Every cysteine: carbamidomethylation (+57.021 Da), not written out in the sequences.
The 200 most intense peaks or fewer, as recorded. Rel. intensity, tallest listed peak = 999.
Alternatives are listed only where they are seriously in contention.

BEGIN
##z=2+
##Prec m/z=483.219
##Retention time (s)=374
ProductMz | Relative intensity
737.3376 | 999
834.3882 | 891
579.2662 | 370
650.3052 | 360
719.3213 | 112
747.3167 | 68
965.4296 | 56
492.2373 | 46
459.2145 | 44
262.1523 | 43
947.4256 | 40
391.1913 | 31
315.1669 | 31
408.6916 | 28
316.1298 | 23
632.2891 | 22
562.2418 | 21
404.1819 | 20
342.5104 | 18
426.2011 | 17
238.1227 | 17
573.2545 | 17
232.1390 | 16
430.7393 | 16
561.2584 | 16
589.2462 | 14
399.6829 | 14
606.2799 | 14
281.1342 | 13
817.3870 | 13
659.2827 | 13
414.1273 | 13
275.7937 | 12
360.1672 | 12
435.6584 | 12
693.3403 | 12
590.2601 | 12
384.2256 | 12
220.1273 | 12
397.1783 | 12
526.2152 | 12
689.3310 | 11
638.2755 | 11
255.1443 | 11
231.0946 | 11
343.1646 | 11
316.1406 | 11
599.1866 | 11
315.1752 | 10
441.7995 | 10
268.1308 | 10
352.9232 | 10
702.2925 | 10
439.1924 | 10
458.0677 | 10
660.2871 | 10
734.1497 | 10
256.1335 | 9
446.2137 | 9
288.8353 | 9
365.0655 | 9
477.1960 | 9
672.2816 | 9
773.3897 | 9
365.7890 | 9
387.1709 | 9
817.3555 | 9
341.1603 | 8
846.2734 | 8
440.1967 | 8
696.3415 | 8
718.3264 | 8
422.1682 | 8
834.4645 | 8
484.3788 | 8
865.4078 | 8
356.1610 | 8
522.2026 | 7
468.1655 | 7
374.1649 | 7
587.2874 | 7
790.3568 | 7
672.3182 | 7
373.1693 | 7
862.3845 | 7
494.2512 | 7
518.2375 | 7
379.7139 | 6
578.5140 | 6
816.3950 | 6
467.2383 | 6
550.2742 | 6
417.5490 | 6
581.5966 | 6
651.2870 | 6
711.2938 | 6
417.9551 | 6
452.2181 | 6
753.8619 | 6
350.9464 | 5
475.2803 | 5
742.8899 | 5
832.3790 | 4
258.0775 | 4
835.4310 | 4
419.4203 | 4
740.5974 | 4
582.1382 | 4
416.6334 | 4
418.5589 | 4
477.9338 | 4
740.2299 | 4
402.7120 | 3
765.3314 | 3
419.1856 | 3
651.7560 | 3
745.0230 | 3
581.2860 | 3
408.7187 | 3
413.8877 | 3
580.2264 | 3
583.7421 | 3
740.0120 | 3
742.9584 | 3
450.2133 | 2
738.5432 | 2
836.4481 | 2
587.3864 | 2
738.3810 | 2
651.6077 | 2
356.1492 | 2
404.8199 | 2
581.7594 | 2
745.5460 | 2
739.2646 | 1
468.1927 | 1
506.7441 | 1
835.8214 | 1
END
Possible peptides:
- MPSASTESR (0.99)
Modified residues: none | Formula: C37H64N12O16S | Calculated monoisotopic mass: 964.4284 Da | Share of listed intensity explained: 75% | Bond coverage: 7 of 8 | Source protein: E3 ubiquitin-protein ligase UHRF (UHRF2, F1MFX7) | Position in protein: 416-424
Peak identities: 231.0946: int. TE, 262.1523: y2, 281.1342: y5-H2O^2+, 316.1298: b3, 360.1672: y7-H2O^2+, 374.1649: y3-NH3, 387.1709: b4, 391.1913: y3, 408.6916: y8-H2O^2+, 492.2373: y4, 561.2584: y5-H2O, 562.2418: y5-NH3, 579.2662: y5, 632.2891: y6-H2O, 650.3052: y6, 719.3213: y7-H2O, 737.3376: y7, 817.3555: y8-NH3, 834.3882: y8, 965.4296: precursor

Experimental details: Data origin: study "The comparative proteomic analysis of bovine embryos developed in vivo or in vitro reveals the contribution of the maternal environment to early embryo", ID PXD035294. The sample material stems from Bos taurus. The proteins were cleaved with trypsin. The experiment used timsTOF as its mass spectrometer.